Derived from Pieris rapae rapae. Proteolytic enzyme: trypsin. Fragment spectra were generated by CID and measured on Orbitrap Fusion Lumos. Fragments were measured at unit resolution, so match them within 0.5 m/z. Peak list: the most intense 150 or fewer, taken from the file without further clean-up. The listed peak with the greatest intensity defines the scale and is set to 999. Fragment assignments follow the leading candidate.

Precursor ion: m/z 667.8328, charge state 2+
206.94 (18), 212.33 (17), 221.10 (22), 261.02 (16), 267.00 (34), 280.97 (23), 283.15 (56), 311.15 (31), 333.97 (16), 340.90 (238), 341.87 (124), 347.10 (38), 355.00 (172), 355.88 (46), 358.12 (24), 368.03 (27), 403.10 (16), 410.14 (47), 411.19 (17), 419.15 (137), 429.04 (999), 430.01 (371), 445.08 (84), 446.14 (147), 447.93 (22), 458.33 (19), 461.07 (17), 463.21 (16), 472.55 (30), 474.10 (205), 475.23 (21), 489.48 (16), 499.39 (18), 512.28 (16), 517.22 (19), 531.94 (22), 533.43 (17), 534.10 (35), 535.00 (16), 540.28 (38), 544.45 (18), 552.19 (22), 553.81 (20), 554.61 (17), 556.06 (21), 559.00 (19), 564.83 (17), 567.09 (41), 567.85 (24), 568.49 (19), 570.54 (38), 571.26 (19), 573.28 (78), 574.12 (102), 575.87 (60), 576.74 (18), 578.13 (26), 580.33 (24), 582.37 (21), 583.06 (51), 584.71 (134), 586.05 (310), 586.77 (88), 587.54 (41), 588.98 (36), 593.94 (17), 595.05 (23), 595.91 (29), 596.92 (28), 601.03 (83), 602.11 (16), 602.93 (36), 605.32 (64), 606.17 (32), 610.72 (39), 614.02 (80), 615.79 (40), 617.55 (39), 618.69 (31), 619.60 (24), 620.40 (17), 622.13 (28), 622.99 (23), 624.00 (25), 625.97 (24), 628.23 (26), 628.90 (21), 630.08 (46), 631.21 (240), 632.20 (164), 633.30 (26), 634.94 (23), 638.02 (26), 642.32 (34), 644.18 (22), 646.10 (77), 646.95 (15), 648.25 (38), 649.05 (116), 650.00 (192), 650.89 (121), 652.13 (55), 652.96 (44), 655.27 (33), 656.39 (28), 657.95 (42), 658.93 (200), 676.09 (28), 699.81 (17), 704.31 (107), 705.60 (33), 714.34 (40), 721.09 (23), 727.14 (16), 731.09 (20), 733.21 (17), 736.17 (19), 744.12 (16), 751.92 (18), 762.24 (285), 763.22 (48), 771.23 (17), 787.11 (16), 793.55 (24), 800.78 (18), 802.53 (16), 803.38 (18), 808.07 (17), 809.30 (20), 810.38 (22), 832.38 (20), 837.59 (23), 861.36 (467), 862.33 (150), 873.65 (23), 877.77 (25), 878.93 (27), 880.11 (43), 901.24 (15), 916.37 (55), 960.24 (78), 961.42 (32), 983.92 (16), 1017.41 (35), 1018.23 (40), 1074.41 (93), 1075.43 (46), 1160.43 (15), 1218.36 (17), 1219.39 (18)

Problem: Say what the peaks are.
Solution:
419.15  y_3 +IMR
534.10  y_4 +D
631.21  y_5 +P
762.24  y_6 +M
861.36  y_7 +V
1017.41  y_9 +GV
1074.41  y_10 +G
586.05  y_11++ +P
474.10  b_5
573.28  b_6 +V
704.31  b_7 +M
916.37  b_9 +PD
347.10  a_4
446.14  a_5
658.93  precursor-H2O++
475.23  b_5 13C
535.00  y_4 13C
763.22  y_6 13C
862.33  y_7 13C
1075.43  y_10 13C

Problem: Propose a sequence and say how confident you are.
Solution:
1. YPGGVVMPDIMR (99%)

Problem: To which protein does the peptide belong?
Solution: Uncharacterized protein (PIBRA_LOCUS14306, A0A9P0U064, Pieris brassicae), residues 332 to 343; it is shared, with other genes numbering 2.